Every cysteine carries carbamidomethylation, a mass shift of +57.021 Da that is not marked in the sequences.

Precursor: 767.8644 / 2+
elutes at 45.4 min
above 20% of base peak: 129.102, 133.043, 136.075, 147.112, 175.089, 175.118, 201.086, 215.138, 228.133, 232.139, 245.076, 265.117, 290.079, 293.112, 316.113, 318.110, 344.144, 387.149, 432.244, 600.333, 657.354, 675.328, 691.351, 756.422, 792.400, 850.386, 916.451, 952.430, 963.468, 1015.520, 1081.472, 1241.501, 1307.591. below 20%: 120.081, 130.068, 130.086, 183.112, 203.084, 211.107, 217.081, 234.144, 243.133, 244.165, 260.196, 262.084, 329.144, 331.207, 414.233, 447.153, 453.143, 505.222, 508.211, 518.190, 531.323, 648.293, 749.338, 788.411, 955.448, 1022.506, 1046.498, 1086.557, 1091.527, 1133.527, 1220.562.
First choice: LNSSSEELGLNDEK [high]
Molecular formula: C62H103N17O28
Calculated mass: 1533.7158 Da
Precursor error: -1.0 ppm
Intensity explained: 15%
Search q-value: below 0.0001
Organism: Sparus aurata
Observed mass: 1533.714 Da
Residues whose order the peaks leave open: L1-N2, G9-L10, N11-E13
Fragment assignments: 675.328: y6 | 228.133: b2 | 147.112: y1 | 129.102: y1-H2O | 1307.591: y12 | 1133.527: y10 | 1220.562: y11 | 788.411: y7 | 505.222: y4 | 211.107: b2-NH3 | 130.086: y1-NH3 | 1046.498: y9
Probable second peptide in the scan: YECECTCSLVGR, 2+, precursor 767.31. Ions: 175.118: y1 | 232.139: y2 | 293.112: b2 | 331.207: y3 | 453.143: b3 | 531.323: y5 | 691.351: y6 | 792.400: y7 | 952.430: y8 | 1081.472: y9 | 1241.501: y10

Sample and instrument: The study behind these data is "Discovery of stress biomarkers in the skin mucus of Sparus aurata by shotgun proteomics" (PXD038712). Sample source (organism): Sparus aurata. Sample details: material: skin mucus; treatment: hypoxia. Peptides were generated by digestion with trypsin. Run on Q Exactive.